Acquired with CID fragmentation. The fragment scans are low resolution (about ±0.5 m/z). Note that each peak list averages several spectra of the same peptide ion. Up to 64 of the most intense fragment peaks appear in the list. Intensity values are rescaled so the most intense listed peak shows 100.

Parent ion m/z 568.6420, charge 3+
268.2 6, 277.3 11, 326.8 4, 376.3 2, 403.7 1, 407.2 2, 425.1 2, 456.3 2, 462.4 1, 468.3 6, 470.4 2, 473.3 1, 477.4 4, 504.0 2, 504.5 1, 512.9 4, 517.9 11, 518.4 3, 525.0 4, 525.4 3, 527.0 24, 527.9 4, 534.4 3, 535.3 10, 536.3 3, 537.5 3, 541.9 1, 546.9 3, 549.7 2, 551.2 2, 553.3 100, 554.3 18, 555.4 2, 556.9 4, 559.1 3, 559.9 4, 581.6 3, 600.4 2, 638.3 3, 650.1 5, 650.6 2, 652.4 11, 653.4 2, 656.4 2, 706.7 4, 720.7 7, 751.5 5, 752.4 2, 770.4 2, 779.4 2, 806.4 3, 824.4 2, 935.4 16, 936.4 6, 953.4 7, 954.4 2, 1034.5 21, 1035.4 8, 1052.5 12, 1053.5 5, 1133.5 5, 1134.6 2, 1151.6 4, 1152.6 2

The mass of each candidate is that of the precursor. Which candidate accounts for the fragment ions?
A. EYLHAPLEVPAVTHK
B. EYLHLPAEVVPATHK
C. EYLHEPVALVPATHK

Option B, EYLHLPAEVVPATHK.

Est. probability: 0.99
Ion assignments:
553.3	y5
527.0	b9++
1034.5	b9-H2O
554.3	y5 isotope
935.4	b8-H2O
1052.5	b9
517.9	b9-H2O++
277.3	y5++
652.4	y6
535.3	y5-H2O
1035.4	b9-H2O isotope
953.4	b8
936.4	b8-H2O isotope
1053.5	b9 isotope
650.1	y12++
751.5	y7
477.4	b8++
326.8	y6++
1151.6	b10
638.3	b5-H2O
806.4	b7-H2O
653.4	y6 isotope
954.4	b8 isotope
376.3	y7++
824.4	b7
752.4	y7 isotope
1152.6	b10 isotope